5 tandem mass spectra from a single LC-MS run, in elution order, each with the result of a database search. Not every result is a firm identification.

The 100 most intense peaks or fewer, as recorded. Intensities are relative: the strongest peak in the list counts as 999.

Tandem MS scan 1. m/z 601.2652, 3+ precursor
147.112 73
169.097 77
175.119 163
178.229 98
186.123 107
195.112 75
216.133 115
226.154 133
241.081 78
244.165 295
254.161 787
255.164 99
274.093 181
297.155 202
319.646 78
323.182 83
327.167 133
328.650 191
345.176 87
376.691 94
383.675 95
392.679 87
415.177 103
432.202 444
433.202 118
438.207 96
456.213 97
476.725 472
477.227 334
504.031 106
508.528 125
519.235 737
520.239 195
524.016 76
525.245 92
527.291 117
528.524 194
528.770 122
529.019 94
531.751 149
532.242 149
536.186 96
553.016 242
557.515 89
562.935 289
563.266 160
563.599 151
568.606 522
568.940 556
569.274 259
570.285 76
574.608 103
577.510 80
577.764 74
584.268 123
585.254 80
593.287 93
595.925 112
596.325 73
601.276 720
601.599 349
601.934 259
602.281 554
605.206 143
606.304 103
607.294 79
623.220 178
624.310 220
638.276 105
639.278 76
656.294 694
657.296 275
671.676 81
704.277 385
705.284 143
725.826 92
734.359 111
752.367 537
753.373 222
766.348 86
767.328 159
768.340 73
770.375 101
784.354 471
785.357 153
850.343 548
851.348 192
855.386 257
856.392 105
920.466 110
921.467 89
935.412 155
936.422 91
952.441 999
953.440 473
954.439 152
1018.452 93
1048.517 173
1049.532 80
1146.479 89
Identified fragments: {"952.441": "y8", "254.161": "b2", "519.235": "y4", "656.294": "y5", "568.940": "prec-H3PO4^3 M+1", "850.343": "b7", "752.367": "b7-H3PO4", "568.606": "prec-H3PO4^3", "953.440": "y8 M+1", "476.725": "y8^2", "784.354": "y6", "432.202": "y3", "704.277": "b6-H2O", "477.227": "y8^2 M+1", "657.296": "y5 M+1", "569.274": "prec-H3PO4^3 M+2", "855.386": "y7", "753.373": "b7-H3PO4 M+1", "624.310": "b6-H3PO4", "297.155": "int. QPA", "520.239": "y4 M+1", "851.348": "b7 M+1", "328.650": "y5^2", "623.220": "b5", "1048.517": "b10-H3PO4", "175.119": "y1", "767.328": "y6-NH3", "935.412": "y8-NH3", "785.357": "y6 M+1", "954.439": "y8 M+2", "531.751": "y9-H2O^2", "532.242": "y9-NH3^2", "705.284": "b6-H2O M+1", "605.206": "b5-H2O", "433.202": "y3 M+1", "920.466": "b9-H3PO4", "856.392": "y7 M+1", "415.177": "y3-NH3", "255.164": "b2 M+1", "536.186": "b4", "438.207": "b4-H3PO4", "383.675": "y6-H2O^2", "376.691": "b7-H3PO4^2", "593.287": "b11-H3PO4^2", "525.245": "b5-H3PO4", "725.826": "y13-H3PO4^2", "936.422": "y8-NH3 M+1", "921.467": "b9-H3PO4 M+1", "392.679": "y6^2", "766.348": "y6-H2O", "323.182": "b3-H3PO4", "319.646": "y5-H2O^2", "169.097": "int. PA"}
Putative peptide: RPS[+79.9663]DSVQPAQHSPC[+57.0215]R [almost certain, 98%]
Mods: phosphorylation on S3 and carbamidomethylation on C14; Formula: C69H113N26O27PS; Precursor mass error: +0.6 ppm; Explained intensity: 66%; Organism: Mus musculus; Measured neutral mass: 1800.774 Da; Order not fixed by the main ion series: R1-P2, S3-D4, V6-Q7, P13-C14

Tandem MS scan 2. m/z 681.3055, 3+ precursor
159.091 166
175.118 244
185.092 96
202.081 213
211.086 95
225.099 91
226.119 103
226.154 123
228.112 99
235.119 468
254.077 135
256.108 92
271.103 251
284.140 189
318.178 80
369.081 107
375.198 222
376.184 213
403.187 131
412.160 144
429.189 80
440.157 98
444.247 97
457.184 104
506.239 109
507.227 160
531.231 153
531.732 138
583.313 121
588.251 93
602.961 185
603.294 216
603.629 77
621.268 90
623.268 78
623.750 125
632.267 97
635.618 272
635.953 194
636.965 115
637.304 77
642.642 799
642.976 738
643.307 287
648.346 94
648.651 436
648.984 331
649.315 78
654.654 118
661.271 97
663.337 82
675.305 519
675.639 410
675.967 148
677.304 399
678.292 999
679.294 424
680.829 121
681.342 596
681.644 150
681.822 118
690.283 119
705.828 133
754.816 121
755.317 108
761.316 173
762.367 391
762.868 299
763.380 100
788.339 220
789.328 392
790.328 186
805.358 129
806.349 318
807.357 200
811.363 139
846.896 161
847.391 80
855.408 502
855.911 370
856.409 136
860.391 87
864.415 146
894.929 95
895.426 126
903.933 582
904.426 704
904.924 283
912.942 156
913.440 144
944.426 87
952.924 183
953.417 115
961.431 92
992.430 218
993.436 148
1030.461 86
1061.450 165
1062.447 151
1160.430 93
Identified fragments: {"903.933": "y15-H3PO4^2", "675.305": "prec-H2O^3", "855.408": "y14-H3PO4^2", "235.119": "b2", "648.651": "prec-H3PO4^3", "675.639": "prec-H2O^3 M+1", "762.367": "y13-H3PO4^2", "855.911": "y14-H3PO4^2 M+1", "648.984": "prec-H3PO4^3 M+1", "762.868": "y13-H3PO4^2 M+1", "635.618": "y15^3", "175.118": "y1", "635.953": "y15^3 M+1", "952.924": "y15^2", "761.316": "y6", "159.091": "imm. W", "811.363": "y13^2", "856.409": "y14-H3PO4^2 M+2", "705.828": "y12-H3PO4^2", "403.187": "b3-H2O", "754.816": "y12^2", "690.283": "y5", "755.317": "y12^2 M+1", "961.431": "y8", "860.391": "y7", "1030.461": "y9-H3PO4", "649.315": "prec-H3PO4^3 M+2"}
Putative peptide: HPWISHRS[+79.9663]TVASC[+57.0215]MHR [more likely than not, 65%] / HPWIS[+79.9663]HRSTVASC[+57.0215]MHR [less likely, 25%] / HPWISHRST[+79.9663]VASC[+57.0215]MHR [less likely, 5%]
Organism: Mus musculus; Measured neutral mass: 2040.895 Da

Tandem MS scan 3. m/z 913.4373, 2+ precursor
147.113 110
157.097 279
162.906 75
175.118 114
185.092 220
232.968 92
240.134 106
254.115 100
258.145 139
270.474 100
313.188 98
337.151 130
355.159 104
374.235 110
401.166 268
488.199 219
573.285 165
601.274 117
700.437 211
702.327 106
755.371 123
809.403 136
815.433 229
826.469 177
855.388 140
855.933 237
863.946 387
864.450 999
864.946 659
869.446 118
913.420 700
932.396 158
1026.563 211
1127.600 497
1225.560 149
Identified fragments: {"864.450": "prec-H3PO4^2", "864.946": "prec-H3PO4^2 M+1", "1127.600": "y11-H3PO4", "157.097": "a2", "401.166": "int. PSTD", "185.092": "b2", "488.199": "b5", "1026.563": "y10-H3PO4", "700.437": "y6", "826.469": "y8-H3PO4", "573.285": "a6", "1225.560": "y11", "258.145": "y2-NH3", "755.371": "b8-H2O", "601.274": "b6", "147.113": "y1", "374.235": "y3", "702.327": "b7", "355.159": "b4-H2O", "254.115": "b3-H2O"}
Putative peptide: SPSTDITAEGS[+79.9663]PTKVQK [almost certain, 98%]
Mods: phosphorylation on S11; Formula: C73H125N20O32P; Precursor mass error: +5.1 ppm; Explained intensity: 64%; Organism: Mus musculus; Measured neutral mass: 1824.860 Da; Order not fixed by the main ion series: S1-P2, S3-D5, A8-S11, P12-K14, V15-Q16

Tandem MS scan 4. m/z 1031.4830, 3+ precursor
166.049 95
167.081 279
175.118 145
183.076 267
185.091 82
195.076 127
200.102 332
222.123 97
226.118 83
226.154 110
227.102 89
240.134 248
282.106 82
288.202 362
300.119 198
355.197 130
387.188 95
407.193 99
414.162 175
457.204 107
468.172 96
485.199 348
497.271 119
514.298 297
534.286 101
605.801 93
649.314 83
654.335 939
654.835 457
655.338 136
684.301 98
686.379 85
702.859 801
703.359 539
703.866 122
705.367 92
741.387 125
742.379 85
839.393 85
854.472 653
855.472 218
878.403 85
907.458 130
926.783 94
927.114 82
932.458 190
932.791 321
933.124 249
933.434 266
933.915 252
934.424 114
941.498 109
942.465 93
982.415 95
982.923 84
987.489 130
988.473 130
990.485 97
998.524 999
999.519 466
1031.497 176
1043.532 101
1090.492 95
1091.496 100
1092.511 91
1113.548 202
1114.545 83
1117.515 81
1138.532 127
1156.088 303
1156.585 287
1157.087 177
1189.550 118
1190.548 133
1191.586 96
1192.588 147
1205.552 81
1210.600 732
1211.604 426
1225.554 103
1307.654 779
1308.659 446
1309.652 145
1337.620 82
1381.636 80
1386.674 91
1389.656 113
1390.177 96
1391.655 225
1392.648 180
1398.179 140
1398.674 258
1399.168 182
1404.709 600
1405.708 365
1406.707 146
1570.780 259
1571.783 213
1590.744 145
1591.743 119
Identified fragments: {"998.524": "y10", "654.335": "y13^2", "702.859": "y14^2", "1307.654": "y13", "1210.600": "y12", "854.472": "y8", "1404.709": "y14", "703.359": "y14^2 M+1", "999.519": "y10 M+1", "654.835": "y13^2 M+1", "1308.659": "y13 M+1", "1211.604": "y12 M+1", "1405.708": "y14 M+1", "288.202": "y2", "485.199": "int. PSDNA", "200.102": "b2", "1156.088": "y23-H3PO4^2", "514.298": "y4", "1156.585": "y23-H3PO4^2 M+1", "167.081": "int. PS-H2O", "183.076": "b2-NH3", "933.434": "y18-H2O^2", "1570.780": "y16-H3PO4", "1398.674": "y28-H3PO4^2 M+1", "933.915": "y18-NH3^2", "240.134": "int. PAA", "855.472": "y8 M+1", "1571.783": "y16-H3PO4 M+1", "1113.548": "y11", "300.119": "int. PSD", "1399.168": "y28-H3PO4^2 M+2", "1157.087": "y23-H3PO4^2 M+2", "414.162": "int. PSDN", "1192.588": "y12-H2O", "1406.707": "y14 M+2", "175.118": "y1", "1590.744": "b16-H3PO4", "1309.652": "a13", "1398.179": "y28-H3PO4^2", "655.338": "y13^2 M+2", "1190.548": "b25-H3PO4^2", "355.197": "int. PEK", "703.866": "y14^2 M+2", "1591.743": "b16-H3PO4 M+1", "497.271": "y4-NH3", "934.424": "y18-NH3^2 M+1", "1389.656": "y27-H2O^2", "941.498": "y9", "407.193": "int. PPPD", "684.301": "b7", "1191.586": "y24-H3PO4^2", "605.801": "y12^2", "942.465": "y18^2", "1386.674": "y14-H2O", "227.102": "int. PE", "686.379": "y6", "878.403": "y17^2", "226.118": "int. QP", "1114.545": "y11 M+1", "185.091": "int. PS", "1337.620": "b13", "282.106": "int. PSD-H2O"}
Putative peptide: AQPSDNAPEKGNKSPS[+79.9663]PPPDGSPAATPEIR [more likely than not, 65%] / AQPSDNAPEKGNKS[+79.9663]PSPPPDGSPAATPEIR [less likely, 35%]
Organism: Mus musculus; Measured neutral mass: 3091.427 Da

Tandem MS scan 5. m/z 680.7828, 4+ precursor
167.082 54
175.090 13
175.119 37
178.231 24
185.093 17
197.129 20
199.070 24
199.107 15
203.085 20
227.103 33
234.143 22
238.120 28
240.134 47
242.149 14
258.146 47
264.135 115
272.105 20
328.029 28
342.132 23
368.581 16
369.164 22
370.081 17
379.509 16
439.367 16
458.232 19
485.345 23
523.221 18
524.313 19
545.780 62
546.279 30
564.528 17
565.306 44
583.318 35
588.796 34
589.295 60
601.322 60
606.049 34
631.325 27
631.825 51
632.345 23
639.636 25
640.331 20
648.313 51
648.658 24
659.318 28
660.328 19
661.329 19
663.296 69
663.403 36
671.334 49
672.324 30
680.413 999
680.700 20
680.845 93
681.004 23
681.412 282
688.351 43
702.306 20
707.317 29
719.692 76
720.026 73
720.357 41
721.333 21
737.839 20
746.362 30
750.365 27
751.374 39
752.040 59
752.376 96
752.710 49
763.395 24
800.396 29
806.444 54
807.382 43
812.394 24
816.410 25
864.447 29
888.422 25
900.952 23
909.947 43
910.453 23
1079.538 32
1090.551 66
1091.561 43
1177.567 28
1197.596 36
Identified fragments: {"1090.551": "y9", "545.780": "y9^2", "589.295": "y10^2", "258.146": "b2", "240.134": "b2-H2O", "807.382": "y14^2", "1091.561": "y9 M+1", "751.374": "y6", "546.279": "y9^2 M+1", "864.447": "y7", "1177.567": "y10", "721.333": "y12^2"}
Putative peptide: EKTY[+79.9663]SEC[+57.0215]EDGTYSPEISWHHGK [about even, 45%] / EKTYS[+79.9663]EC[+57.0215]EDGTYSPEISWHHGK [less likely, 35%] / EKT[+79.9663]YSEC[+57.0215]EDGTYSPEISWHHGK [less likely, 5%]
Measured neutral mass: 2719.102 Da

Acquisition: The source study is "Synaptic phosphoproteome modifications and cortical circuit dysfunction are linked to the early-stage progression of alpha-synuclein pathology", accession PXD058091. The sample under study is from Mus musculus. Sample conditions: strain: C57; material: sensorimotor cortex homogenate; treatment: alpha-synuclein preformed fibrils; time: 3 months post-injection; extract: phosphopeptide enrichment (PolyMAC). The protease here was trypsin. The measurements used Orbitrap Fusion Lumos as the mass spectrometer and HCD for fragmentation.